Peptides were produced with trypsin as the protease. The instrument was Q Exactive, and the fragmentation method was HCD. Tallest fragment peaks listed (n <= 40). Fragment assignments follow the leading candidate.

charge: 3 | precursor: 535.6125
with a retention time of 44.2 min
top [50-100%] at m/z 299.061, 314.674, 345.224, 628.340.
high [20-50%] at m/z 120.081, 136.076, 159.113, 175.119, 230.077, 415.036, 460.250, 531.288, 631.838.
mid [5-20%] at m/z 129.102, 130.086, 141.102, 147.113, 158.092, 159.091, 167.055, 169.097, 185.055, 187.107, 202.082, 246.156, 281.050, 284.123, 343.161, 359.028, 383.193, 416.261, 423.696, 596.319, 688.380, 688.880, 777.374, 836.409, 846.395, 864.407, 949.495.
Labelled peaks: y1 +R at 175.119, y2 +A at 246.156, y3 +V at 345.224, y4 +D at 460.250, y5 +A at 531.288, y6 +P at 628.340, y6^2+ at 314.674, y11^2+ at 596.319, y12^2+ +A at 631.838, y13^2+ +L at 688.380, b2 +DN at 230.077, b3 +L at 343.161, b7 at 777.374, b8 +S at 864.407, y1-NH3 at 158.092, b8-H2O at 846.395, a2 at 202.082, a8 at 836.409, int. PA-CO at 141.102, int. PA at 169.097, int. PAD at 284.123, int. PADV at 383.193, y13^2+ iso1 at 688.880
Proposed sequence: DNLAVLESLPADVAR + a sodium ion in place of a proton (+21.982 Da) (site open), 0.90
Neutral mass: 1603.816 Da